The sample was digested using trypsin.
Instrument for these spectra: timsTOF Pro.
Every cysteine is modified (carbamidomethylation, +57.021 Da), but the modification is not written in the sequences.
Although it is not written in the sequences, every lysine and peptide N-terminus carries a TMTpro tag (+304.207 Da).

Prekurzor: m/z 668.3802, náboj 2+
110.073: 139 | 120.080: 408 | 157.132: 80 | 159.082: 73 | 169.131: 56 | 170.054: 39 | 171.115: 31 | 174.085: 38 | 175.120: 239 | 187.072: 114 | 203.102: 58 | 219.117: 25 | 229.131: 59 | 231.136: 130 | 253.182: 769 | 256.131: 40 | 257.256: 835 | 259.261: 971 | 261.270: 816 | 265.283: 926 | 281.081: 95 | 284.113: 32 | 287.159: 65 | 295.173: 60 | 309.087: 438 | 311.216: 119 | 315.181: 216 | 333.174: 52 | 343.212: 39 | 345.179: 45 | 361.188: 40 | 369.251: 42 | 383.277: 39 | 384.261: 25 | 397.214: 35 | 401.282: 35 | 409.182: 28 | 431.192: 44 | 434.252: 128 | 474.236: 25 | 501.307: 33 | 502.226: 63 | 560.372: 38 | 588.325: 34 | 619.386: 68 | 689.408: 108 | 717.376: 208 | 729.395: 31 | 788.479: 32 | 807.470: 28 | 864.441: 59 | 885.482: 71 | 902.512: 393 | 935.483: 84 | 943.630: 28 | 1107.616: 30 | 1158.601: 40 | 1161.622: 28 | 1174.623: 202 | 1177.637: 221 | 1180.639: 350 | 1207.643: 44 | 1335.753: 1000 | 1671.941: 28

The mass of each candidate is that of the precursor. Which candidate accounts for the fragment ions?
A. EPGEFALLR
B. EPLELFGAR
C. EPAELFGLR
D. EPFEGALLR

Answer: A
Matched b and y ions: 9 for A, 3 for B, 3 for C and 6 for D.

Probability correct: 99%
Matched peaks: y1 = 175.120, y3 = 401.282, y5 = 619.386, y8 = 902.512, b1 = 434.252, b3 = 588.325, b4 = 717.376, b5 = 864.441, b6 = 935.483, y3-H2O = 383.277, y3-NH3 = 384.261, y8-NH3 = 885.482, precursor = 1335.753, imm. F = 120.080